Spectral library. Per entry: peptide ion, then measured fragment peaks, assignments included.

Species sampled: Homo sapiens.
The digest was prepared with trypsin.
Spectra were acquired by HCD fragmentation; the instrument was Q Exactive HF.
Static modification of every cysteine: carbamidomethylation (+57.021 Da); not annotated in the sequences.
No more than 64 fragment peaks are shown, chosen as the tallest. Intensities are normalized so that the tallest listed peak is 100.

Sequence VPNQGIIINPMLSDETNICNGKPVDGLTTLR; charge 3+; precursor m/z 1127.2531
121.029 7
126.055 22
129.102 5
136.076 5
138.055 100
144.065 9
147.113 3
167.034 9
168.066 54
169.134 6 a2
175.119 10 y1
186.076 24
197.045 6
197.128 6 b2
204.087 80
212.103 13
229.130 3
274.092 36
292.101 10
300.130 7 internal-NQG
311.173 5 b3
340.162 17 internal-PNQ
342.184 3 internal-PML
366.139 32
380.158 5
389.249 6 y3
397.186 10 internal-PNQG
439.227 6 b4
482.272 7
490.299 5 y4
493.241 8
496.250 6 b5
510.269 18 internal-PNQGI
581.342 14 a6
592.307 6 b6-NH3
606.321 5
609.336 18 b6
623.353 10 internal-PNQGII
660.403 55 y6
694.424 5 a7
697.260 5
705.392 3 b7-NH3
722.422 11 b7
736.437 3
775.435 10 y7
835.496 8 b8
850.475 3
888.376 3
949.546 12 b9
957.389 8
971.552 85 y9
973.548 7
1056.459 10
1156.674 9 y11
1216.091 11 y22²⁺
1270.715 7 y12
1273.112 3 y23²⁺
1273.617 6 y23²⁺ iso1
1386.723 4
1387.179 3
1413.707 5 y13-NH3
1430.744 15 y13
1431.725 8
1543.829 3 y14
Assignment confidence: 99%

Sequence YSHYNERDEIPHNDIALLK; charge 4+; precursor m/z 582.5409
129.103 42 y1-H2O
130.087 45 y1-NH3
136.076 100 immonium Y
147.113 51 y1
166.062 5
178.087 13
197.105 5 internal-SH-CO
207.125 11 internal-PH-CO
223.108 23 a2
225.099 18 internal-SH
230.077 6 internal-ND
235.120 14 internal-PH
251.103 7 b2
260.197 27 y2
273.135 5
300.156 9 internal-DIA
343.161 9 internal-NDI
349.164 5 internal-PHN
352.142 8
370.154 9 b3-H2O
373.283 10 y3
388.163 12 b3
413.242 5 internal-DIAL
414.199 13 internal-NDIA
444.320 14 y4
464.190 24 internal-PHND
472.699 7
507.557 10
510.798 9 y9²⁺
516.216 6
527.286 5
529.242 7
536.568 5
542.201 5
557.406 10 y5
577.275 7 internal-PHNDI
577.766 6
590.921 23 b14³⁺
597.745 20 b9²⁺
648.313 13 internal-PHNDIA
654.286 10 b10²⁺
672.433 9 y6
692.302 10
702.820 6 b11²⁺
757.345 7
760.830 11
761.394 7
784.365 7
786.475 25 y7
804.347 9
807.329 13
852.889 8
885.883 8 b14²⁺
896.413 6
920.412 20
923.542 8 y8
944.384 8
977.934 6 b16²⁺
1020.586 8 y9
1031.423 9
1057.476 13
1144.506 14
1194.483 8 b9
1307.572 16 b10
Assignment confidence: 99%